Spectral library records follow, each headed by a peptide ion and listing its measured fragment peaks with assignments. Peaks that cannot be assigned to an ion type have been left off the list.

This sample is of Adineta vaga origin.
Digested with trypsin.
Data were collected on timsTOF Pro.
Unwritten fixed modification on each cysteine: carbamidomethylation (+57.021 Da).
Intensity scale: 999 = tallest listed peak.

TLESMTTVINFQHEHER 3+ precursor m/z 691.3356
441.219: 195 y3, 562.258: 167 b5, 570.264: 433 y4
605.291: 206 y9++, 654.831: 461 y10++, 705.347: 283 y11++
705.852: 363 y11++ isotope, 707.320: 686 y5, 755.875: 892 y12++
821.405: 371 y13++, 835.384: 410 y6, 864.912: 545 y14++
865.407: 635 y14++ isotope, 920.924: 345 y15-NH3++, 929.435: 999 y15++
982.447: 188 y7, 1096.487: 795 y8, 1209.572: 233 y9
Assignment confidence: 99%